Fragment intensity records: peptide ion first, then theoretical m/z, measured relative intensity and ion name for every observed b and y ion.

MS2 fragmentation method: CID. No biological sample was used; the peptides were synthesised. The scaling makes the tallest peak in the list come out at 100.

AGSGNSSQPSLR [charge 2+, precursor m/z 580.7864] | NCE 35
BEGIN PEAKS
175.119=1 <y1>
288.203=2 <y2>
375.235=3 <y3>
387.162=3 <b5>
472.288=100 <y4>
473.241=22 <y9^2+>
474.194=4 <b6>
516.757=10 <y10^2+>
545.268=6 <y11^2+>
561.226=3 <b7>
600.346=14 <y5>
687.378=24 <y6>
689.285=18 <b8>
774.410=19 <y7>
888.453=6 <y8>
945.475=3 <y9>
986.454=4 <b11>
END PEAKS

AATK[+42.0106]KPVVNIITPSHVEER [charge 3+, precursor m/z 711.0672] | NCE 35
BEGIN PEAKS
244.129=2 <b3>
271.668=2 <b5^2+>
304.162=10 <y2>
335.169=4 <y5^2+>
369.729=1 <b7^2+>
378.685=2 <y6^2+>
414.235=5 <b4>
419.263=1 <b8^2+>
427.212=25 <y7^2+>
433.204=4 <y3>
476.285=17 <b9^2+>
477.736=14 <y8^2+>
532.273=6 <y4>
532.827=39 <b10^2+>
534.278=9 <y9^2+>
542.330=6 <b5>
589.369=10 <b11^2+>
590.820=5 <y10^2+>
639.382=17 <b6>
647.841=6 <y11^2+>
669.331=7 <y5>
688.419=6 <b13^2+>
697.375=3 <y12^2+>
738.451=6 <b7>
756.363=8 <y6>
795.436=29 <y14^2+>
800.464=4 <b15^2+>
837.519=11 <b8>
849.999=3 <b16^2+>
853.416=100 <y7>
859.483=13 <y15^2+>
914.520=13 <b17^2+>
944.536=10 <y16^2+>
951.562=17 <b9>
954.464=72 <y8>
979.041=5 <b18^2+>
995.060=5 <y17^2+>
1030.579=1 <y18^2+>
1064.646=15 <b10>
1067.548=28 <y9>
1177.730=9 <b11>
1180.632=3 <y10>
1278.778=6 <b12>
1294.675=1 <y11>
END PEAKS

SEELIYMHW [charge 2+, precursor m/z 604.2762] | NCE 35
BEGIN PEAKS
205.097=5 <y1>
217.082=13 <b2>
342.156=13 <y2>
346.124=15 <b3>
431.718=2 <y6^2+>
459.209=30 <b4>
473.197=18 <y3>
496.239=4 <y7^2+>
502.231=5 <b8^2+>
560.760=2 <y8^2+>
572.293=59 <b5>
636.260=100 <y4>
735.356=12 <b6>
749.344=36 <y5>
862.428=16 <y6>
866.396=9 <b7>
991.471=21 <y7>
1003.455=14 <b8>
END PEAKS

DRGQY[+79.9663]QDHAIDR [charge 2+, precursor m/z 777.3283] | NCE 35
BEGIN PEAKS
272.135=10 <b2>
290.146=3 <y2>
329.157=2 <b3>
363.680=1 <y6^2+>
403.230=4 <y3>
457.215=3 <b4>
474.267=7 <y4>
540.698=1 <b8^2+>
576.217=3 <b9^2+>
611.326=86 <y5>
613.253=1 <y9^2+>
632.759=5 <b10^2+>
641.764=3 <y10^2+>
690.272=6 <b11^2+>
700.245=2 <b5>
719.815=100 <y11^2+>
726.353=5 <y6>
828.304=8 <b6>
854.411=1 <y7>
943.331=70 <b7>
1080.389=7 <b8>
1097.441=3 <y8>
1151.427=7 <b9>
1225.500=1 <y9>
1264.511=9 <b10>
1282.521=18 <y10>
1379.538=22 <b11>
END PEAKS

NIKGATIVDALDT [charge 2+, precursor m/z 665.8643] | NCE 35
BEGIN PEAKS
228.134=3 <b2>
235.092=5 <y2>
348.177=3 <y3>
356.229=2 <b3>
399.248=3 <b8^2+>
419.214=2 <y4>
456.761=17 <b9^2+>
484.288=9 <b5>
492.280=47 <b10^2+>
534.241=19 <y5>
548.822=41 <b11^2+>
552.301=5 <y11^2+>
585.336=6 <b6>
606.335=100 <b12^2+>
608.843=3 <y12^2+>
633.309=14 <y6>
698.420=24 <b7>
746.393=4 <y7>
797.488=39 <b8>
847.441=6 <y8>
912.515=14 <b9>
975.499=4 <y10>
983.552=35 <b10>
1096.636=29 <b11>
1103.594=8 <y11>
1211.663=1 <b12>
END PEAKS

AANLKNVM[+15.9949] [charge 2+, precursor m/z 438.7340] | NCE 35
BEGIN PEAKS
143.081=10 <b2>
166.053=100 <y1>
257.124=16 <b3>
265.122=6 <y2>
310.675=1 <y5^2+>
356.211=8 <b7^2+>
367.697=85 <y6^2+>
370.208=24 <b4>
379.165=5 <y3>
403.215=12 <y7^2+>
498.303=2 <b5>
507.260=62 <y4>
612.346=5 <b6>
620.344=27 <y5>
711.415=99 <b7>
734.387=48 <y6>
END PEAKS

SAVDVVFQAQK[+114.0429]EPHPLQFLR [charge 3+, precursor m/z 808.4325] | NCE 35
BEGIN PEAKS
258.145=4 <b3>
288.203=2 <y2>
338.711=3 <y5^2+>
373.172=19 <b4>
387.237=3 <y6^2+>
435.271=4 <y3>
455.767=17 <y7^2+>
472.240=32 <b5>
504.293=25 <y8^2+>
563.330=8 <y4>
568.814=10 <y9^2+>
571.309=23 <b6>
644.338=1 <b11^2+>
676.414=3 <y5>
689.883=28 <y10^2+>
708.859=2 <b12^2+>
718.377=16 <b7>
753.912=14 <y11^2+>
757.386=3 <b13^2+>
773.467=56 <y6>
789.431=46 <y12^2+>
825.915=3 <b14^2+>
846.436=21 <b8>
853.460=24 <y13^2+>
874.442=1 <b15^2+>
910.526=23 <y7>
917.473=15 <b9>
926.995=100 <y14^2+>
930.984=1 <b16^2+>
976.529=2 <y15^2+>
995.013=3 <b17^2+>
1007.578=28 <y8>
1026.063=10 <y16^2+>
1045.531=7 <b10>
1068.547=2 <b18^2+>
1083.576=73 <y17^2+>
1125.089=2 <b19^2+>
1136.621=7 <y9>
1287.669=10 <b11>
1378.759=2 <y10>
1416.712=8 <b12>
END PEAKS

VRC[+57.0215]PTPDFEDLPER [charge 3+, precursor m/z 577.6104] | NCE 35
BEGIN PEAKS
175.119=2 <y1>
201.111=3 <y3^2+>
256.177=3 <b2>
257.653=2 <y4^2+>
304.162=2 <y2>
307.658=13 <b5^2+>
356.184=2 <b6^2+>
379.688=2 <y6^2+>
401.214=89 <y3>
413.697=7 <b7^2+>
416.207=6 <b3>
453.222=19 <y7^2+>
487.232=27 <b8^2+>
513.260=2 <b4>
514.298=25 <y4>
551.753=87 <b9^2+>
559.262=54 <y9^2+>
609.786=23 <y10^2+>
614.308=58 <b5>
629.325=75 <y5>
658.312=5 <y11^2+>
665.808=100 <b11^2+>
714.335=2 <b12^2+>
738.327=5 <y12^2+>
758.368=27 <y6>
778.856=4 <b13^2+>
816.378=2 <y13^2+>
826.388=14 <b7>
905.436=9 <y7>
973.456=5 <b8>
1020.463=3 <y8>
1117.516=10 <y9>
1217.526=2 <b10>
1218.564=1 <y10>
END PEAKS

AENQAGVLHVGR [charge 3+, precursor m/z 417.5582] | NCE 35
BEGIN PEAKS
201.087=16 <b2>
291.180=2 <y5^2+>
315.130=1 <b3>
331.209=2 <y3>
340.714=1 <y6^2+>
369.224=10 <y7^2+>
404.743=11 <y8^2+>
443.188=2 <b4>
460.733=6 <b9^2+>
468.268=7 <y4>
514.226=2 <b5>
525.794=100 <y10^2+>
581.352=4 <y5>
590.315=4 <y11^2+>
737.442=1 <y7>
808.479=1 <y8>
END PEAKS

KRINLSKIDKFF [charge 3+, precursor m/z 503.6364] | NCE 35
BEGIN PEAKS
166.086=32 <y1>
199.647=3 <b3^2+>
221.128=1 <y3^2+>
256.669=2 <b4^2+>
285.203=6 <b2>
313.155=30 <y2>
335.184=3 <y5^2+>
356.727=12 <b6^2+>
398.287=9 <b3>
399.231=13 <y6^2+>
420.774=65 <b7^2+>
441.250=10 <y3>
442.747=100 <y7^2+>
477.316=47 <b8^2+>
512.330=9 <b4>
534.830=18 <b9^2+>
556.277=18 <y4>
598.877=75 <b10^2+>
612.853=6 <y10^2+>
625.414=14 <b5>
669.361=33 <y5>
672.411=98 <b11^2+>
690.904=6 <y11^2+>
712.446=19 <b6>
797.456=8 <y6>
840.541=13 <b7>
884.488=2 <y7>
953.625=1 <b8>
1068.652=3 <b9>
END PEAKS

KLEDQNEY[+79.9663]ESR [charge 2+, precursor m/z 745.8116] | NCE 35
BEGIN PEAKS
242.186=2 <b2>
262.151=4 <y2>
371.229=2 <b3>
391.194=3 <y3>
439.158=2 <y6^2+>
486.256=12 <b4>
503.187=1 <y7^2+>
560.701=2 <y8^2+>
614.314=2 <b5>
615.240=2 <b9^2+>
625.222=3 <y9^2+>
634.223=7 <y4>
658.756=4 <b10^2+>
681.764=19 <y10^2+>
728.357=100 <b6>
763.266=4 <y5>
857.400=3 <b7>
877.309=7 <y6>
1005.367=2 <y7>
1120.394=9 <y8>
1229.472=10 <b9>
1249.437=4 <y9>
1316.504=2 <b10>
1362.521=5 <y10>
END PEAKS

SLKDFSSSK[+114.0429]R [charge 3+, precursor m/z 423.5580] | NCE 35
BEGIN PEAKS
175.119=5 <y1>
201.123=6 <b2>
252.648=7 <y3^2+>
296.164=13 <y4^2+>
329.218=3 <b3>
339.680=13 <y5^2+>
383.193=4 <b7^2+>
413.214=23 <y6^2+>
417.257=100 <y2>
444.245=19 <b4>
470.728=2 <y7^2+>
504.289=27 <y3>
534.775=52 <y8^2+>
547.777=4 <b9^2+>
591.321=26 <y4>
678.346=8 <b6>
765.378=2 <b7>
END PEAKS

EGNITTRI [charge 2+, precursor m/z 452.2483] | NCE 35
BEGIN PEAKS
132.102=2 <y1>
288.203=8 <y2>
301.114=6 <b3>
359.216=3 <y6^2+>
386.701=13 <b7^2+>
387.727=3 <y7^2+>
389.251=35 <y3>
414.198=10 <b4>
490.298=100 <y4>
515.246=1 <b5>
603.382=7 <y5>
717.425=2 <y6>
772.395=3 <b7>
END PEAKS

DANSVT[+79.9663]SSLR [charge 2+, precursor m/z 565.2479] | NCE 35
BEGIN PEAKS
175.119=8 <y1>
187.071=9 <b2>
288.203=17 <y2>
301.114=11 <b3>
375.235=25 <y3>
388.146=16 <b4>
415.194=3 <y7^2+>
462.267=20 <y4>
472.216=100 <y8^2+>
487.215=24 <b5>
507.734=52 <y9^2+>
643.281=82 <y5>
668.229=1 <b6>
742.349=28 <y6>
755.261=3 <b7>
829.382=33 <y7>
842.293=7 <b8>
943.424=12 <y8>
955.377=6 <b9>
END PEAKS